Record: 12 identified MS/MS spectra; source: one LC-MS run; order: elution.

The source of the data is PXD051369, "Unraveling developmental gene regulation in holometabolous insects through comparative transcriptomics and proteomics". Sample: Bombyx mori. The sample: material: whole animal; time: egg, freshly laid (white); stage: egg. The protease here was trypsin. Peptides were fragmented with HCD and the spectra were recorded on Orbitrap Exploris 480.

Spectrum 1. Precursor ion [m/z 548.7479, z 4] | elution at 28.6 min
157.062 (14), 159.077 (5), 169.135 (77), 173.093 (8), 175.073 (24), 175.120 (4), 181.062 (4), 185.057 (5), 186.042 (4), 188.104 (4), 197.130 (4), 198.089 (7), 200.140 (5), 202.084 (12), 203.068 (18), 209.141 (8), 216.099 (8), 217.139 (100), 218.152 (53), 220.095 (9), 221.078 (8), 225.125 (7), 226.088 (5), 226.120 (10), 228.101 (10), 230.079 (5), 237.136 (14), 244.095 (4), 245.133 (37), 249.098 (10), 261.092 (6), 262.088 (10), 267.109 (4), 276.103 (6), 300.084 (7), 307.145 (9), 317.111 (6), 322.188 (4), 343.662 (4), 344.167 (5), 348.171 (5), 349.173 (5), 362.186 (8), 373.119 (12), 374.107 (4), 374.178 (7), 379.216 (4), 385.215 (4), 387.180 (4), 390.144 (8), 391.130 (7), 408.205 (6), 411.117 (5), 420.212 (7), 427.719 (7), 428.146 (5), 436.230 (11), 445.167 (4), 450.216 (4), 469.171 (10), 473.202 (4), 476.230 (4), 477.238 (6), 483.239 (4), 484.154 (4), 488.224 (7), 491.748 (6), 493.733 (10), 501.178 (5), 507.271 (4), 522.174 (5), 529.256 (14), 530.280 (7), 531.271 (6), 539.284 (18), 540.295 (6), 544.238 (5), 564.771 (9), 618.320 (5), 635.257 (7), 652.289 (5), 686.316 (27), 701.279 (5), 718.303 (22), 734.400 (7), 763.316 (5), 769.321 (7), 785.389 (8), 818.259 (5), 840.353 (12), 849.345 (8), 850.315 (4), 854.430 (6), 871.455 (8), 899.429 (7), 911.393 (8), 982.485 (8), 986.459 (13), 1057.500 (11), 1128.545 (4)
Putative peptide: SSANKDDMNTAASNVHESDAK - near certain, 99%
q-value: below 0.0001
Annotation:
- y2, 218.152
- y6, 686.316
- b2, 175.073
- b7, 718.303
- b2-H2O, 157.062
- y10++, 529.256
- y9, 986.459
- y10, 1057.500
- y9++, 493.733
- int. HESD, 469.171
- b3-H2O, 228.101
- y11++, 564.771
- b8, 849.345
- y7, 785.389
- y8, 899.429
- y4, 420.212
- y2-H2O, 200.140
- b7-NH3, 701.279
- precursor-H2O++++, 544.238
- y6++, 343.662
- int. NKDD, 473.202
- y11, 1128.545
- y8++, 450.216

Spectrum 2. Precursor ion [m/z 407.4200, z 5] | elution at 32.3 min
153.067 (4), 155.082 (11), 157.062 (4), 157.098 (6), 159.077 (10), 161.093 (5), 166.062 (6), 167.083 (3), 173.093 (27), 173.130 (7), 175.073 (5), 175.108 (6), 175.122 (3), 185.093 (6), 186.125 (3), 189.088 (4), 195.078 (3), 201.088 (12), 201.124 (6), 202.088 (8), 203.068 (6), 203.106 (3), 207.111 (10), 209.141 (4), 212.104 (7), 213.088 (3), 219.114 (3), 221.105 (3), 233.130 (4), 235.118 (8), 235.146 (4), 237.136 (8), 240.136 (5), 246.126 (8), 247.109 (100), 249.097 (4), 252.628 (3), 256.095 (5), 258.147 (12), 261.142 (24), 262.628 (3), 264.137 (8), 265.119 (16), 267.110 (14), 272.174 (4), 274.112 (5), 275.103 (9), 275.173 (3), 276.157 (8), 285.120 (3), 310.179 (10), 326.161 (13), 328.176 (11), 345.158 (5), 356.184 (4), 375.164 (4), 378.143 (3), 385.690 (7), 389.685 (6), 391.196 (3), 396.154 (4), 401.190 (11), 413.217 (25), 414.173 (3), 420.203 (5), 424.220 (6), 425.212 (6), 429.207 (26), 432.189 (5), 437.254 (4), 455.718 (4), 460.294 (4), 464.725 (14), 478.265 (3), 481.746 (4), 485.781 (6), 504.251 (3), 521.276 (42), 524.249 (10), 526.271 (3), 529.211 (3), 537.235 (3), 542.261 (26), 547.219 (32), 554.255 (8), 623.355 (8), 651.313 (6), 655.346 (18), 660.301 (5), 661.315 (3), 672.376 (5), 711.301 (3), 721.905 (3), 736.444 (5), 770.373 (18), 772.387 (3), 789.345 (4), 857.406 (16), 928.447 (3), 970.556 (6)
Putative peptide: AETTSTVHVHPHLYGKQK - very likely, 90%
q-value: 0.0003
Annotation:
- a2, 173.093
- y2-NH3, 258.147
- b2, 201.088
- y5, 623.355
- y8, 970.556
- y8++, 485.781
- y11++, 672.376
- y6, 736.444
- y4, 460.294
- y7++, 437.254
- y2, 275.173
- y12++, 721.905
Apparently also in the isolation window: QYASDLEHEK (3+), giving y2 276.157, y3 413.217, y4 542.261, y5 655.346, y6 770.373, y7 857.406, y8 928.447

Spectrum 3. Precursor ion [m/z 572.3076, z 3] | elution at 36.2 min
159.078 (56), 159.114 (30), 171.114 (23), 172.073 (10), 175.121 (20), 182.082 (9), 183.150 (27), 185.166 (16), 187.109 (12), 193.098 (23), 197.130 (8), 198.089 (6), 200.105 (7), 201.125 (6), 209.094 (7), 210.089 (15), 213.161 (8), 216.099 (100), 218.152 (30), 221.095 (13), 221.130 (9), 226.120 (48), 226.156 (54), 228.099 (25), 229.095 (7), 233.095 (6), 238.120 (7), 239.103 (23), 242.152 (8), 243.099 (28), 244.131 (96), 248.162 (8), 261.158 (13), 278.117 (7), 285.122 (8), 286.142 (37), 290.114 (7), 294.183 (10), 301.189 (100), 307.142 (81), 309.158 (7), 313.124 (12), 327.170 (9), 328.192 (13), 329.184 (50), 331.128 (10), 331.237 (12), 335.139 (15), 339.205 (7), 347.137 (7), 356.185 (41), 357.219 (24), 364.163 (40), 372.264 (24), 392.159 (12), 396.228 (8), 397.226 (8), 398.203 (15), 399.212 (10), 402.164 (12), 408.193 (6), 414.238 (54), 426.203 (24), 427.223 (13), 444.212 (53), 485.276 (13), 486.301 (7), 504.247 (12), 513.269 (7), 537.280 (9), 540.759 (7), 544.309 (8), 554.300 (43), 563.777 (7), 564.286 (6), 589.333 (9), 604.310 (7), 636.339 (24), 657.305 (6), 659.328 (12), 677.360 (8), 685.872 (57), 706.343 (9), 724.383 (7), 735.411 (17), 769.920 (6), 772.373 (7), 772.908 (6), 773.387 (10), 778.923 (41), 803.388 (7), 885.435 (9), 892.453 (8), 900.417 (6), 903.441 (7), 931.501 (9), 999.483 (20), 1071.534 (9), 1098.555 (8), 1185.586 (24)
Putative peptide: GTSVVLREEEENPKK - near certain, 99%
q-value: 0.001
Annotation:
- y11++, 685.872
- b2, 159.078
- y13++, 778.923
- b3-H2O, 228.099
- y3, 372.264
- y10++, 636.339
- b7++, 357.219
- y12++, 735.411
- b4-H2O, 327.170
- y11-NH3++, 677.360
- y13-H2O++, 769.920

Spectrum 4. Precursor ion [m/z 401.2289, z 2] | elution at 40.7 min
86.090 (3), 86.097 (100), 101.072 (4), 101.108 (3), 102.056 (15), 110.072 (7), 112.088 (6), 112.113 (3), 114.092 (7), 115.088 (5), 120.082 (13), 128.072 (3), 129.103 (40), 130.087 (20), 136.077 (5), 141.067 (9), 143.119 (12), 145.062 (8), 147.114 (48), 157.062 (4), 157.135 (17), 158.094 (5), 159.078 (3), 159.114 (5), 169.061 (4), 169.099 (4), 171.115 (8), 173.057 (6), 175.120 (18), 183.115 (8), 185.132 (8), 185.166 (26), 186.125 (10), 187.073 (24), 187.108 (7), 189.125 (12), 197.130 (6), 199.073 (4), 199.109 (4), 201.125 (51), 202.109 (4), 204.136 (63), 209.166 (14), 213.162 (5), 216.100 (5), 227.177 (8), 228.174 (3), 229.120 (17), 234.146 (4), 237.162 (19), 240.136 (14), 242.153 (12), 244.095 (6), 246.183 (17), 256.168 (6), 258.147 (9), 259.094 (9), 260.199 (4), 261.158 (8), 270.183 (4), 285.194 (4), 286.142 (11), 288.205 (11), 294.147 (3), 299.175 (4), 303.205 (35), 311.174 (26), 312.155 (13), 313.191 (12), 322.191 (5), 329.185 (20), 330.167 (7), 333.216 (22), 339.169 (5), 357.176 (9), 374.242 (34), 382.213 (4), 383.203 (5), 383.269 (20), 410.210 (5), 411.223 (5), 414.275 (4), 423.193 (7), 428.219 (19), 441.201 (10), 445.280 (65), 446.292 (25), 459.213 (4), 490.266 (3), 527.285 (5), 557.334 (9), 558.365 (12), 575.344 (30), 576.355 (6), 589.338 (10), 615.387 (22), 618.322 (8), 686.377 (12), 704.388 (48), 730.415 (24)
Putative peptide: ADGAINLK - very likely, 90%; ADGIANLK - long shot, 5%
The peaks leave doubt about the order of one residue pair.
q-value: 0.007
Annotation, assuming the first:
- immonium L/I, 86.097
- y1, 147.114
- y1-H2O, 129.103
- y3, 374.242
- b2, 187.073
- y7, 730.415
- y6, 615.387
- y1-NH3, 130.087
- b5, 428.219
- y5, 558.365
- int. GAI, 242.153
- b3, 244.095
- a3, 216.100
- b5-H2O, 410.210
- int. AIN, 299.175
- y2, 260.199
- b2-H2O, 169.061
- immonium K, 101.108
- a2, 159.078

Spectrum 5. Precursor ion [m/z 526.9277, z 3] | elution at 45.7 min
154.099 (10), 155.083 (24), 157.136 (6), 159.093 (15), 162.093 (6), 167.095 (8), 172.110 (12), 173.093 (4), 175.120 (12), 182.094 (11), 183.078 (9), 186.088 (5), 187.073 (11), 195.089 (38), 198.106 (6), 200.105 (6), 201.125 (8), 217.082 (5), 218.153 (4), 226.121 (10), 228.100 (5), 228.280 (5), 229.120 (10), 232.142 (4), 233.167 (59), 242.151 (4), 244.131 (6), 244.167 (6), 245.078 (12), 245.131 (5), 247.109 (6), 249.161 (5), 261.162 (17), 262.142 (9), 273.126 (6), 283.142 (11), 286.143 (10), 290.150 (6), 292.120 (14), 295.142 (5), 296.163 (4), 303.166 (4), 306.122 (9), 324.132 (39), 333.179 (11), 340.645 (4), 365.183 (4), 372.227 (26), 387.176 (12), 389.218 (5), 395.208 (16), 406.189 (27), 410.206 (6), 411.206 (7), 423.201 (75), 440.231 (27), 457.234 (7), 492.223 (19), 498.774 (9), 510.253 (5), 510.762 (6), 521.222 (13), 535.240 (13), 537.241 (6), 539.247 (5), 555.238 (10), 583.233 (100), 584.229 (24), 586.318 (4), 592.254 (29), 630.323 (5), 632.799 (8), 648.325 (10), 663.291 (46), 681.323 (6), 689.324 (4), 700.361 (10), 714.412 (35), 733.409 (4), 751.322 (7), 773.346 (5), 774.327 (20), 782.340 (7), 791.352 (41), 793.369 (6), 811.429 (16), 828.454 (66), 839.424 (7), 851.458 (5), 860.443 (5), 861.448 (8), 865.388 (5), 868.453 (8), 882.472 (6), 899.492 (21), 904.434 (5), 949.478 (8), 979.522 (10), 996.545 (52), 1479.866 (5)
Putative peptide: HGEVC[+57.0215]PANWRPGAK - near certain, 99%
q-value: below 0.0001
Annotation:
- b5, 583.233
- b4, 423.201
- y7, 828.454
- y9, 996.545
- b3, 324.132
- b2, 195.089
- y6, 714.412
- y4, 372.227
- int. PG, 155.083
- y8, 899.492
- a4, 395.208
- y7-NH3, 811.429
- immonium W, 159.093
- b5++, 292.120
- int. PAN, 283.142
- int. GE, 187.073
- int. PGA, 226.121
- int. GEV, 286.143
- y9-NH3, 979.522
- a5, 555.238
- int. EV, 229.120
- y9++, 498.774
- b3-H2O, 306.122
- y2-NH3, 201.125
- a2, 167.095
- b7, 751.322
- int. NWR, 457.234
- y8-NH3, 882.472
- b12++, 681.323
- int. AN, 186.088
- y2, 218.153
- b6++, 340.645

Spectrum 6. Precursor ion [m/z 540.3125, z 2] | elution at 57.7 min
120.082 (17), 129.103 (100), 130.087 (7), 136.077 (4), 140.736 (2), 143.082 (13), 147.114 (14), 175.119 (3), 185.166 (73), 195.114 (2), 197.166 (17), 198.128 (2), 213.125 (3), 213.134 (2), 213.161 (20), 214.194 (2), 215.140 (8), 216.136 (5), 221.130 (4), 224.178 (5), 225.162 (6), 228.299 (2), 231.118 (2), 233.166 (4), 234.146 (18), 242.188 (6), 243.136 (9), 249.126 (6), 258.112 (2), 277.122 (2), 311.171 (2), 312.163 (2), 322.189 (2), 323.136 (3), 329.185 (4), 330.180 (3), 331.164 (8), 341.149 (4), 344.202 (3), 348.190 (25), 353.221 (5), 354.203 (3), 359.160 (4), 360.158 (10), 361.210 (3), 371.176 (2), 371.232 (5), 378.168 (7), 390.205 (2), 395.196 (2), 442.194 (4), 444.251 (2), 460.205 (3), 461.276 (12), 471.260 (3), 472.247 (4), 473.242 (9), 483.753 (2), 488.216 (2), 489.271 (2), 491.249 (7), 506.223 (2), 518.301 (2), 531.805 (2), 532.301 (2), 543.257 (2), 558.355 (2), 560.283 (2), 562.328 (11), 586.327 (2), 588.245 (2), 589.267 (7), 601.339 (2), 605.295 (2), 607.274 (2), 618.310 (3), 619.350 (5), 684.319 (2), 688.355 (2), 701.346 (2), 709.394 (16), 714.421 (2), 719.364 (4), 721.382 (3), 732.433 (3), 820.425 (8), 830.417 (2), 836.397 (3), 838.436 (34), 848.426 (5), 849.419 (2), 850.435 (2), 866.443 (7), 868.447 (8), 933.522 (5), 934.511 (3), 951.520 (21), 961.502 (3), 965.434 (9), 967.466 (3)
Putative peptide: KLEFTINSK - near certain, 99%
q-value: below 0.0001
Annotation:
- y1-H2O, 129.103
- y7, 838.436
- y3, 348.190
- y8, 951.520
- y2, 234.146
- immonium F, 120.082
- y6, 709.394
- y1, 147.114
- y4, 461.276
- y5, 562.328
- int. EFT-H2O, 360.158
- y3-NH3, 331.164
- y7-H2O, 820.425
- y1-NH3, 130.087
- int. EFT, 378.168
- b2, 242.188
- b2-NH3, 225.162
- y2-H2O, 216.136
- b3-H2O, 353.221
- b3, 371.232
- b5, 619.350
- b2-H2O, 224.178
- int. TIN, 329.185
- b3-NH3, 354.203
- b6, 732.433
- y3-H2O, 330.180
- b6-H2O, 714.421
- b4, 518.301
- a2, 214.194
- y4-NH3, 444.251
- b5-H2O, 601.339
- precursor-NH3++, 531.805
- int. LEF, 390.205

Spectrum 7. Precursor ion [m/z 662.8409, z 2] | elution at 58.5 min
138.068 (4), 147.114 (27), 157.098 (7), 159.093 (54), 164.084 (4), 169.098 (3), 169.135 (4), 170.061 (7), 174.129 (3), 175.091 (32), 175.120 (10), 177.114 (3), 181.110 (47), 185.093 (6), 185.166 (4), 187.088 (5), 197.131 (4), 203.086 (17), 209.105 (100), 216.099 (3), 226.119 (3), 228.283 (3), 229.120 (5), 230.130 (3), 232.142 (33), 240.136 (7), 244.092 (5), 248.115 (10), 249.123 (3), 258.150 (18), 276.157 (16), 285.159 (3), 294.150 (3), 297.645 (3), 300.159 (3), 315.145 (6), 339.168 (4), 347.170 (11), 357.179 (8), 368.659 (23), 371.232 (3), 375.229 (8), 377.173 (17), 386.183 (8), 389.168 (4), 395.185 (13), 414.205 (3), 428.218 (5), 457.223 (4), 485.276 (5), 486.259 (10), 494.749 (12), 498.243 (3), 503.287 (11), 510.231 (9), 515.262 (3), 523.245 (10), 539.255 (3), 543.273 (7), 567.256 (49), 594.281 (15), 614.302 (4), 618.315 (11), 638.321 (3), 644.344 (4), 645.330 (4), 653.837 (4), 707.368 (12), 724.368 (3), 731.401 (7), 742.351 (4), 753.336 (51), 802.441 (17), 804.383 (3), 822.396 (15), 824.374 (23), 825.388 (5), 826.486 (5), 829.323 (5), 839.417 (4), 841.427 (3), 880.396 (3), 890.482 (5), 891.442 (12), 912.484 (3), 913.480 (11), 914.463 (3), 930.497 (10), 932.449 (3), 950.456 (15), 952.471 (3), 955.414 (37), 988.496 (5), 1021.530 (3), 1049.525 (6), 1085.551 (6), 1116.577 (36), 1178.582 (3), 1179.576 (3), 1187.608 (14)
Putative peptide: HAWQALDQVEK - near certain, 99%
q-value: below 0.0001
Annotation:
- b2, 209.105
- immonium W, 159.093
- a2, 181.110
- y9, 1116.577
- y1, 147.114
- y2-H2O, 258.150
- b3-H2O, 377.173
- y7, 802.441
- y2, 276.157
- b5, 594.281
- b7, 822.396
- b8, 950.456
- y10, 1187.608
- b3, 395.185
- b6, 707.368
- y5, 618.315
- y4, 503.287
- b4, 523.245
- y8, 930.497
- y4-NH3, 486.259
- int. AWQ, 386.183
- y3, 375.229
- int. LDQ, 357.179
- y6, 731.401
- b9, 1049.525
- int. QALD, 428.218
- int. LD, 229.120
- y4-H2O, 485.276
- precursor-H2O++, 653.837
- int. AWQA, 457.223
- b8-H2O, 932.449
- y8-H2O, 912.484
- a9, 1021.530
- int. ALD, 300.159
- b7-H2O, 804.383
- b5++, 297.645

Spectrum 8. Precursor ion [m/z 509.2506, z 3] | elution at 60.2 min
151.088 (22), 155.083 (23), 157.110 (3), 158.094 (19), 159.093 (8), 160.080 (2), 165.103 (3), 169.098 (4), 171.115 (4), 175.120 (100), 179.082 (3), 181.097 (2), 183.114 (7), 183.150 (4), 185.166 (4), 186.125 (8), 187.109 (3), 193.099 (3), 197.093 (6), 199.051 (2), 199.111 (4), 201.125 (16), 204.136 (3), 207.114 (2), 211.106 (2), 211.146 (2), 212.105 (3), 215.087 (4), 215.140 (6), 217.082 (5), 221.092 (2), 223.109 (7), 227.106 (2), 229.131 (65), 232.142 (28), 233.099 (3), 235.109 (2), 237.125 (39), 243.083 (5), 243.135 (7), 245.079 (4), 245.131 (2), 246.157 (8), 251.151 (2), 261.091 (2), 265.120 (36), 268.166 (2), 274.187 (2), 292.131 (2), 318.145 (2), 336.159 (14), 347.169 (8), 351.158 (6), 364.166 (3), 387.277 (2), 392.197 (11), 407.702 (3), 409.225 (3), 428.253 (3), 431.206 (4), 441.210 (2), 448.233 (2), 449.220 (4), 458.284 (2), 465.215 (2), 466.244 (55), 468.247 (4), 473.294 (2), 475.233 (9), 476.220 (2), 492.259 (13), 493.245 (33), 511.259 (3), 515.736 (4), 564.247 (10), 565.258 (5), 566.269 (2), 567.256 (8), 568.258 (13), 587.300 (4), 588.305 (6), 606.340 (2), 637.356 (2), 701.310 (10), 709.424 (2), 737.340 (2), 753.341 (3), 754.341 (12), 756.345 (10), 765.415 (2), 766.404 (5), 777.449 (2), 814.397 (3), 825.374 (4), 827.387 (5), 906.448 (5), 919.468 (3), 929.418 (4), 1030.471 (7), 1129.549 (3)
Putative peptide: GPLEVTDIHAEGC[+57.0215]K - very likely, 90%
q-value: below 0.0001
Annotation:
- b2, 155.083
- y5, 564.247
- y6, 701.310
- y9, 1030.471
- y6++, 351.158
- y9++, 515.736
- y8, 929.418
- y3, 364.166
- y7, 814.397
- y7++, 407.702
- y10, 1129.549
- b3, 268.166
- y8++, 465.215

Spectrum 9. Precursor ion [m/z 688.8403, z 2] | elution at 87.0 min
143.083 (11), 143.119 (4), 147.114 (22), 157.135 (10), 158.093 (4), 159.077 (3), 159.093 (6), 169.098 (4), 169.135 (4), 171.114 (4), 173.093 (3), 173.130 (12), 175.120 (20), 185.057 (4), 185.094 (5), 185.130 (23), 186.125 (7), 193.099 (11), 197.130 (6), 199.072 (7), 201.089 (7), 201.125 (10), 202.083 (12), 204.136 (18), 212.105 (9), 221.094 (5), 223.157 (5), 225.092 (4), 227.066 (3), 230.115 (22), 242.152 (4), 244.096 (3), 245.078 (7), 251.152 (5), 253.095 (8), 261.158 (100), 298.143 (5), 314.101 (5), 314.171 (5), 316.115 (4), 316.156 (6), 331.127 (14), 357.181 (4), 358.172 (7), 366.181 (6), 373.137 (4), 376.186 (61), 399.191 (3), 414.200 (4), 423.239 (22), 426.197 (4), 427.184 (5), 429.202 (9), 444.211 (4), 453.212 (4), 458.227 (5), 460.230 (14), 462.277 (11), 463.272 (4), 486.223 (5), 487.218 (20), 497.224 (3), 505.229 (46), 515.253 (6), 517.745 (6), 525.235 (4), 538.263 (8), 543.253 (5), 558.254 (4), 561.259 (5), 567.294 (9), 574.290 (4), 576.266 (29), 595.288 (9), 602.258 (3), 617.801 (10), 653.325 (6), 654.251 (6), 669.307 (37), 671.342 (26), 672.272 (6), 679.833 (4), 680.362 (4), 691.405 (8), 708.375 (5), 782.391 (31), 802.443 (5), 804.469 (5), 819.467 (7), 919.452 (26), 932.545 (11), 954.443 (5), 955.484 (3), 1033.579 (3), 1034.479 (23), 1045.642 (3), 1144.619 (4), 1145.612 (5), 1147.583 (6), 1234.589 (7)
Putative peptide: AASLDHIMDFTR - near certain, 99%
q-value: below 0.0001
Annotation:
- y5, 669.307
- y6, 782.391
- y7, 919.452
- y8, 1034.479
- y3, 423.239
- b3, 230.115
- y1, 175.120
- y7++, 460.230
- b2, 143.083
- y10++, 617.801
- b6, 595.288
- b3-H2O, 212.105
- a6, 567.294
- y4, 538.263
- y10, 1234.589
- y8++, 517.745
- int. LDH, 366.181
- y11++, 653.325
- b5, 458.227
- b9, 954.443
- b7, 708.375
- precursor-H2O++, 679.833
- y9++, 574.290
- y1-NH3, 158.093
- int. SLDH, 453.212
- int. DHIM, 497.224

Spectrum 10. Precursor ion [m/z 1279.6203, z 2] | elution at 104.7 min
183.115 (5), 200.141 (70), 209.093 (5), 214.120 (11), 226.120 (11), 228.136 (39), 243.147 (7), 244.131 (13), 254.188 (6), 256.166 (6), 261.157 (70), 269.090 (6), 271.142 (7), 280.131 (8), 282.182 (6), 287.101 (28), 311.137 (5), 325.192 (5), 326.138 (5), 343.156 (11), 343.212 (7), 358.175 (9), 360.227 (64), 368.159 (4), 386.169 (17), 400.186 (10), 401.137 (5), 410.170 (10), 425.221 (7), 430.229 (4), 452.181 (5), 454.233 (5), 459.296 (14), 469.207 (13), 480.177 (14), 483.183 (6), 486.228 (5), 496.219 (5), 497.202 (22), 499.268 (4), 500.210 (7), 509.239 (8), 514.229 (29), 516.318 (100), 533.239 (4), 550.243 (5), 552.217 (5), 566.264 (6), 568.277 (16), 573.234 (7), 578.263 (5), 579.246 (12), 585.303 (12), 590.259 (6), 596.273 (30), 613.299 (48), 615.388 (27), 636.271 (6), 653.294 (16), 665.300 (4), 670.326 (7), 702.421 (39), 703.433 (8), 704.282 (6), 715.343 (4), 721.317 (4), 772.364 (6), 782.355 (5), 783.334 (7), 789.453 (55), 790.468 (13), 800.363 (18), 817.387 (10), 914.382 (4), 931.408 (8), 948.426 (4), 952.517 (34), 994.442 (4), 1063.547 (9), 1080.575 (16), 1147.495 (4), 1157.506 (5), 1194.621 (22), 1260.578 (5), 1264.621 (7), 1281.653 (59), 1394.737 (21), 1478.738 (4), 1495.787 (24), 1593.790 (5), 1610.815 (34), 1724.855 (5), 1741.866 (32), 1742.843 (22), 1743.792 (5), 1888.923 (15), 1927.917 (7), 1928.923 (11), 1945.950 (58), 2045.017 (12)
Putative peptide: NIDGNVGFMDTLSNQYSSVGVVNK - near certain, 99%
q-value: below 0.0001
Annotation:
- y5, 516.318
- y2, 261.157
- a2, 200.141
- y3, 360.227
- y12, 1281.653
- y18, 1945.950
- y8, 789.453
- b6, 613.299
- b2, 228.136
- y7, 702.421
- y9, 952.517
- y15, 1610.815
- y16, 1741.866
- b6-NH3, 596.273
- b5, 514.229
- int. DGN, 287.101
- y6, 615.388
- y14, 1495.787
- y11, 1194.621
- b5-NH3, 497.202
- y13, 1394.737
- b8-NH3, 800.363
- int. DGNV, 386.169
- y10, 1080.575
- b7-NH3, 653.294
- y17, 1888.923
- y4, 459.296
- y2-NH3, 244.131
- a6, 585.303
- y19, 2045.017
- int. NV, 214.120
- y18-NH3, 1928.923
- b4, 400.186
- b8, 817.387
- y10-NH3, 1063.547
- b9-NH3, 931.408
- int. GNV, 271.142
- y12-NH3, 1264.621
- b7, 670.326
- y2-H2O, 243.147
- int. VGV, 256.166
- y15-NH3, 1593.790
- b3-NH3, 326.138
- b5-H2O, 496.219
- b9, 948.426

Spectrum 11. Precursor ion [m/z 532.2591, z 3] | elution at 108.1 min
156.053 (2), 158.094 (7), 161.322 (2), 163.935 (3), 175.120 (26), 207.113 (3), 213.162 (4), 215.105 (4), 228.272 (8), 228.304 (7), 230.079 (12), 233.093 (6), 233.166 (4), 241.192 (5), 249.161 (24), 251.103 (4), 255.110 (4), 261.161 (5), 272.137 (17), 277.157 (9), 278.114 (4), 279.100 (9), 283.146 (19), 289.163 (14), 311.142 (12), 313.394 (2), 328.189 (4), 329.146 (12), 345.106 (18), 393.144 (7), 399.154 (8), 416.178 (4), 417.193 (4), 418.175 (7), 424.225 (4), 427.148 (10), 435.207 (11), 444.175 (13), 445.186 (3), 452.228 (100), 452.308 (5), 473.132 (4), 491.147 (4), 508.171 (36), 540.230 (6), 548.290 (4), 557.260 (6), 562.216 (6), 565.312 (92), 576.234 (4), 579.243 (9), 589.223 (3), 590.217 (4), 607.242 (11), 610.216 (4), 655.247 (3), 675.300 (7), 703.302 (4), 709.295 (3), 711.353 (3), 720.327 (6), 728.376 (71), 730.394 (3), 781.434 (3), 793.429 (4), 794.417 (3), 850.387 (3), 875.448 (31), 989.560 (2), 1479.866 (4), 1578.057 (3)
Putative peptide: YDNDVLFYIYNR - near certain, 99%
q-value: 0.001
Annotation:
- y3, 452.228
- y4, 565.312
- y5, 728.376
- b4, 508.171
- y6, 875.448
- y1, 175.120
- int. YI-CO, 249.161
- int. FY-CO, 283.146
- int. DND, 345.106
- y2-NH3, 272.137
- y2, 289.163
- int. DNDV, 444.175
- int. DN, 230.079
- int. NDV, 329.146
- int. FY, 311.142
- b5, 607.242
- y3-NH3, 435.207
- b2, 279.100
- int. YI, 277.157
- a5, 579.243
- y1-NH3, 158.094
- b3, 393.144
- b6, 720.327
- int. LF, 261.161
- int. LFY, 424.225
- int. LF-CO, 233.166
- b5-NH3, 590.217
- int. DVL, 328.189
- int. YN, 278.114
- a2, 251.103
- int. VL, 213.162
- b4-NH3, 491.147
- y4-NH3, 548.290
- int. DV, 215.105
- b6-NH3, 703.302
- y5-NH3, 711.353
- b5-H2O, 589.223

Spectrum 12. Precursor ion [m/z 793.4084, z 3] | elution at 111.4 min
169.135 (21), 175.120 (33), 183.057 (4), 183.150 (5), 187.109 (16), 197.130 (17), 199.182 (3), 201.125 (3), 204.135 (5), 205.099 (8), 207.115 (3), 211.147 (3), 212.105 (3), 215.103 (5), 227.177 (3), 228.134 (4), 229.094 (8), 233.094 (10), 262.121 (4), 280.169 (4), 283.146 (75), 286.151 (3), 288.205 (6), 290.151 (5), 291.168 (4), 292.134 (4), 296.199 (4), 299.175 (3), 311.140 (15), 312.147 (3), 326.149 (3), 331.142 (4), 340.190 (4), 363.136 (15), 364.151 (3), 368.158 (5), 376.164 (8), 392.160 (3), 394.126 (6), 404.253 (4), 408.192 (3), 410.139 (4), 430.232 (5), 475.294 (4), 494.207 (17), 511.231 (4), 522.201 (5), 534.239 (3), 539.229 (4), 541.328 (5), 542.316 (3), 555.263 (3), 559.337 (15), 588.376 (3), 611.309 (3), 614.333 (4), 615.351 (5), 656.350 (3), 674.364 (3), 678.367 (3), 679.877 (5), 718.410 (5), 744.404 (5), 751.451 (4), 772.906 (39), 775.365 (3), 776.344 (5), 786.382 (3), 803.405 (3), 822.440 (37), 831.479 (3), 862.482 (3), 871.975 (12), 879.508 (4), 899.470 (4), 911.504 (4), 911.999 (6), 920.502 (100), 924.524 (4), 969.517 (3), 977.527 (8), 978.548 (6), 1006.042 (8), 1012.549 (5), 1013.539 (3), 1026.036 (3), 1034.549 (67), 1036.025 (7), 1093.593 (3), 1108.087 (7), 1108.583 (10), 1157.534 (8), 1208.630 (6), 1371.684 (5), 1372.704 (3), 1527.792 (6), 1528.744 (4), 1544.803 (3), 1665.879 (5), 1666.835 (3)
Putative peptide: YFGGNPVVGEETVLLEDLRDR - near certain, 99%
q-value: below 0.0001
Annotation:
- y16++, 920.502
- a2, 283.146
- y19++, 1034.549
- y13++, 772.906
- y14++, 822.440
- y1, 175.120
- int. PV-CO, 169.135
- int. PV, 197.130
- y4, 559.337
- b2, 311.140
- y15++, 871.975
- y20++ 13C, 1108.583
- y18++, 1006.042
- int. GGN, 229.094
- y17++, 977.527
- int. FGGN, 376.164
- int. FG, 205.099
- b19-H2O++, 1036.025
- y20++, 1108.087
- y16-NH3++, 911.999
- y13-NH3, 1527.792
- b5-NH3, 522.201
- y8-NH3, 1012.549
- y10++, 615.351
- y2, 290.151
- y12++, 744.404
- b3, 368.158
- y4-H2O, 541.328
- y11++, 679.877
- int. PVV, 296.199
- b5, 539.229
- a5, 511.231
- int. FGG, 262.121
- y16-H2O++, 911.504
- y7-NH3, 899.470
- y4++, 280.169
- y4-NH3, 542.316
- y6, 803.405
- int. LL-CO, 199.182
- int. TV, 201.125
- y5, 674.364
- int. PVVGEE, 611.309
- y6-NH3, 786.382
- y5-H2O, 656.350
- int. LL, 227.177
- y13, 1544.803
- int. NP, 212.105
- y19-NH3++, 1026.036
- int. GGNP, 326.149